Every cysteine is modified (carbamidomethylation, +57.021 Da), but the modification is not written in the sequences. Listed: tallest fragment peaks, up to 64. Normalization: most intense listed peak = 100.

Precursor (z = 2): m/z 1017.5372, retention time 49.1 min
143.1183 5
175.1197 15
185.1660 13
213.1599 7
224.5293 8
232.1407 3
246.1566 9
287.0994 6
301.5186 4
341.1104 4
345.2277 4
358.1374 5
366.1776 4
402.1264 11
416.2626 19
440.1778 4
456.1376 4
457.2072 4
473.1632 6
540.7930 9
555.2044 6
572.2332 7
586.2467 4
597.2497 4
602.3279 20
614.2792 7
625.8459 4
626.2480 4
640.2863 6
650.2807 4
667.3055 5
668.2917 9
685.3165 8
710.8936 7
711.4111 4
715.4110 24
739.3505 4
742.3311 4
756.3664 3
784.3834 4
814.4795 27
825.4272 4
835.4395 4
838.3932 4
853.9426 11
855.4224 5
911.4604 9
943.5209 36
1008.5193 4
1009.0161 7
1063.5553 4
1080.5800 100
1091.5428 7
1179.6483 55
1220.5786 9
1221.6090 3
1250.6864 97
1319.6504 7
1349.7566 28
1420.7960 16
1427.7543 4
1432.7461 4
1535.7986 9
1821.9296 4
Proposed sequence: LVDGNDAVAVHEVLGEAVAR, 99%
Mods: none
Chemical formula: C87H144N26O30
Calculated mass: 2033.0542 Da
Error: +2.8 ppm
Intensity explained: 83%
From protein: Pyruvate dehydrogenase (Acetyl-transferring) E1 component subunit alpha (pdhA, A0ABY6IHU1)
Taxon: Streptomyces peucetius
Residues whose order the peaks leave open: L1-V2, N5-D6, G15-E16
Assigned peaks:
y1	175.1197
y2	246.1566
y3	345.2277
y4	416.2626
y6	602.3279
y7	715.4110
y8	814.4795
y9	943.5209
y10	1080.5800
y10++	540.7930
y11	1179.6483
y12	1250.6864
y12++	625.8459
y13	1349.7566
y14	1420.7960
y14++	710.8936
y16++	825.4272
y17++	853.9426
y18++	911.4604
b2	213.1599
b6	614.2792
b7	685.3165
b8	784.3834
b9	855.4224
b11	1091.5428
b13	1319.6504
b14	1432.7461
y10-NH3	1063.5553
b6-NH3	597.2497
b7-H2O	667.3055
b7-NH3	668.2917
b9-NH3	838.3932
a2	185.1660
prec-NH3++	1009.0161
int. DGN	287.0994
int. GNDA	358.1374
int. VHE	366.1776
int. DGND	402.1264

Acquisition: The sample was taken from Streptomyces peucetius subsp. caesius. Protein digestion was performed with trypsin. Fragmentation by HCD; spectra measured on Q Exactive HF.